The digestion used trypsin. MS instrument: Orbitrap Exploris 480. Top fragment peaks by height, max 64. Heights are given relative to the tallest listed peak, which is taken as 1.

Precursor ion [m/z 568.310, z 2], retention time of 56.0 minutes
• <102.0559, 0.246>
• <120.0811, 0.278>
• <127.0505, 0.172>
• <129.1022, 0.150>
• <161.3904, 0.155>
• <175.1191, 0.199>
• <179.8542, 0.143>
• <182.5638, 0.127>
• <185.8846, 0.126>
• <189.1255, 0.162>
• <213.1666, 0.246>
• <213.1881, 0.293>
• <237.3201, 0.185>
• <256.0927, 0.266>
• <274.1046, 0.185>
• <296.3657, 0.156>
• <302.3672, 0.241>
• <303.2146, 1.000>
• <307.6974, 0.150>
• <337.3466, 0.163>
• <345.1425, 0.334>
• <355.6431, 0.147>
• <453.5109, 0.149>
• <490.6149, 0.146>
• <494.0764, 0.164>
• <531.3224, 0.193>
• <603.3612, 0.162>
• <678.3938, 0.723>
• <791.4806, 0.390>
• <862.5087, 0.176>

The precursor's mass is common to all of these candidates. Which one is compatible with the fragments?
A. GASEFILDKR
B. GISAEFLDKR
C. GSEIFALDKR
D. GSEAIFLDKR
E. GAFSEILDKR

D, that is, GSEAIFLDKR. b and y ions matched to peaks: 5 for A, 4 for B, 5 for C, 8 for D and 3 for E.

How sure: firm
Marked peaks: imm(E) at 102.0559, imm(F) at 120.0811, b2-18 at 127.0505, y1 at 175.1191, b3-18 at 256.0927, b3 at 274.1046, y2 at 303.2146, b4 at 345.1425, y4 at 531.3224, y5 at 678.3938, y6 at 791.4806, y7 at 862.5087